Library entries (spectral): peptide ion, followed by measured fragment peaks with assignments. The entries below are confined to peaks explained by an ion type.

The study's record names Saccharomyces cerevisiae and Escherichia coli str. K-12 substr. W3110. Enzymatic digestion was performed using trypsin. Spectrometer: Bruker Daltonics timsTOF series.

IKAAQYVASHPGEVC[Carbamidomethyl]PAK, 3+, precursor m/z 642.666
- 315.200,59% y3
- 434.199,15% int AAQY
- 475.228,25% y4
- 557.277,9% y5-NH3
- 675.382,10% b6
- 676.852,9% b13 2+
- 707.840,10% y13 2+
- 760.361,22% y7
- 762.853,15% y14-H2O 2+
- 763.357,27% y14-NH3 2+
- 774.447,10% b7
- 845.494,8% b8
- 846.420,10% b16-NH3 2+
- 857.420,92% y8
- 932.530,13% b9
- 994.477,9% y9
- 1081.512,13% y10
- 1152.551,30% y11
- 1251.617,8% y12
- 1542.720,24% y14
- 1613.756,37% y15
- 1684.804,100% y16
- 1812.894,12% y17
Posterior probability: 0.99

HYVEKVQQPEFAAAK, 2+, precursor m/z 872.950
- 657.335,3% b5
- 733.385,4% y7
- 756.401,1% b6
- 799.905,1% b14 2+
- 989.507,2% y9
- 1012.518,2% b8
- 1088.580,2% y10
- 1216.672,1% y11
- 1527.764,2% b13
- 1607.850,3% y14
- 1744.900,100% p
Posterior probability: 0.99

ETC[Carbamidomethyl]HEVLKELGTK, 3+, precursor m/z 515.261
- 248.160,16% y2
- 400.252,17% y4-H2O
- 418.266,28% y4
- 509.258,47% p-H2O 3+
- 510.175,52% b4-H2O
- 526.206,13% int C[Carbamidomethyl]HEV
- 528.190,36% b4
- 529.299,19% y5-H2O
- 547.309,30% y5
- 639.214,100% b5-H2O
- 648.829,13% y11-NH3 2+
- 657.226,21% b5
- 675.399,60% y6
- 738.285,92% b6-H2O
- 788.483,25% y7
- 887.552,22% y8
- 1016.594,17% y9
- 1221.590,46% b10-H2O
Posterior probability: 0.99

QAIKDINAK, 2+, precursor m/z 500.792
- 218.153,18% y2
- 332.193,18% y3
- 357.211,16% int IKD
- 445.277,33% y4
- 538.297,41% b5-H2O
- 539.279,34% b5-NH3
- 556.306,10% b5
- 560.305,78% y5
- 671.377,39% y6-NH3
- 688.398,100% y6
- 765.429,12% b7-H2O
- 766.413,23% b7-NH3
- 801.481,37% y7
- 872.517,16% y8
Posterior probability: 0.99